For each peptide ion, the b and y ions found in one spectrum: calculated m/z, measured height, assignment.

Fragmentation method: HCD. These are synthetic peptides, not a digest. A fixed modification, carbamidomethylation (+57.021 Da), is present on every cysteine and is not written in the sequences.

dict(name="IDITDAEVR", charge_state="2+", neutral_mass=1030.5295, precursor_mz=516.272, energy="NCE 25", peakList=[(175.119,3,"y1"),(229.118,62,"b2"),(274.187,7,"y2"),(342.202,14,"b3"),(402.217,16,"y7++"),(403.230,5,"y3"),(443.250,7,"b4"),(474.267,16,"y4"),(558.277,2,"b5"),(589.294,46,"y5"),(690.342,100,"y6"),(803.426,69,"y7"),(918.453,51,"y8")])

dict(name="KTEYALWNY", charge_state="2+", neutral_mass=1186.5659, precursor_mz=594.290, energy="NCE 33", peakList=[(182.081,70,"y1"),(230.150,6,"b2"),(296.124,28,"y2"),(359.193,5,"b3"),(482.203,4,"y3"),(522.256,11,"b4"),(593.293,34,"b5"),(706.377,100,"b6"),(892.456,34,"b7"),(1006.499,11,"b8")])

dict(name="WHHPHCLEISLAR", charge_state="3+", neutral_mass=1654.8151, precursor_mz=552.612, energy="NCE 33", peakList=[(175.119,44,"y1"),(246.156,7,"y2"),(324.146,100,"b2"),(348.162,7,"b5++"),(359.240,7,"y3"),(428.177,15,"b6++"),(446.272,59,"y4"),(461.204,37,"b3"),(484.719,4,"b7++"),(549.240,22,"b8++"),(549.790,37,"y9++"),(559.356,70,"y5"),(598.316,37,"y10++"),(666.846,15,"y11++"),(688.399,74,"y6"),(695.316,7,"b5"),(735.375,7,"y12++"),(801.483,52,"y7"),(961.514,70,"y8"),(1098.572,22,"y9"),(1195.625,26,"y10")])

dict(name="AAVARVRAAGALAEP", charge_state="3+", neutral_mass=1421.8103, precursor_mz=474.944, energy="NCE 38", peakList=[(116.071,100,"y1"),(143.081,3,"b2"),(242.150,4,"b3"),(313.187,1,"b4"),(362.732,3,"b7++"),(433.770,1,"b9++"),(462.280,6,"b10++"),(469.288,2,"b5"),(497.799,29,"b11++"),(554.341,46,"b12++"),(568.357,2,"b6"),(589.859,33,"b13++"),(640.875,39,"y13++"),(654.381,23,"b14++"),(994.590,2,"b11")])

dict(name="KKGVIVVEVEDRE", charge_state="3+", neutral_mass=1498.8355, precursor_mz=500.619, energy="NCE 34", peakList=[(129.102,36,"b2++"),(148.060,37,"y1"),(257.197,12,"b2"),(263.689,5,"b5++"),(274.619,2,"y4++"),(304.162,29,"y2"),(313.223,16,"b6++"),(324.153,9,"y5++"),(362.758,7,"b7++"),(413.287,16,"b4"),(419.188,47,"y3"),(427.279,8,"b8++"),(438.209,3,"y7++"),(476.813,1,"b9++"),(526.371,36,"b5"),(548.231,80,"y4"),(625.440,83,"b6"),(647.299,100,"y5"),(724.508,15,"b7"),(776.342,89,"y6"),(853.551,14,"b8"),(875.411,33,"y7"),(974.479,3,"y8")])

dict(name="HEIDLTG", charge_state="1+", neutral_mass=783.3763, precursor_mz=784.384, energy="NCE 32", peakList=[(177.087,8,"y2"),(267.109,100,"b2"),(380.193,32,"b3"),(495.220,48,"b4"),(608.304,31,"b5"),(709.352,10,"b6")])

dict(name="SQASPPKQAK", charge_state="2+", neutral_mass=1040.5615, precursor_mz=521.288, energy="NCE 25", peakList=[(147.113,11,"y1"),(216.098,73,"b2"),(218.150,7,"y2"),(287.135,36,"b3"),(334.708,3,"y6++"),(374.167,27,"b4"),(378.224,6,"y7++"),(413.743,17,"y8++"),(474.303,2,"y4"),(477.772,9,"y9++"),(571.356,6,"y5"),(668.409,100,"y6"),(755.441,50,"y7"),(824.426,5,"b8"),(826.478,90,"y8"),(895.463,8,"b9")])

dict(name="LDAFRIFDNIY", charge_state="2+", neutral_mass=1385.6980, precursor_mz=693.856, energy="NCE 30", peakList=[(182.081,24,"y1"),(229.118,19,"b2"),(295.165,7,"y2"),(300.155,6,"b3"),(489.756,5,"b8++"),(546.777,9,"b9++"),(603.325,13,"b5"),(716.409,7,"b6"),(863.477,10,"b7"),(940.489,3,"y7"),(978.504,33,"b8"),(1087.557,2,"y8"),(1092.547,100,"b9"),(1158.594,5,"y9"),(1205.631,13,"b10"),(1273.621,4,"y10")])

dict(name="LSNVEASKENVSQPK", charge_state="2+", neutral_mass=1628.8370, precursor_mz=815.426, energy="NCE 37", peakList=[(147.113,16,"y1"),(201.123,16,"b2"),(244.166,100,"y2"),(315.166,38,"b3"),(414.235,4,"b4"),(459.256,19,"y4"),(543.277,3,"b5"),(544.291,8,"y10++"),(608.812,3,"y11++"),(658.346,3,"y12++"),(672.367,17,"y6"),(715.368,3,"y13++"),(801.410,13,"y7"),(929.505,9,"y8"),(958.484,4,"b9"),(1016.537,26,"y9"),(1072.527,8,"b10"),(1087.574,29,"y10"),(1216.617,30,"y11"),(1315.685,4,"y12")])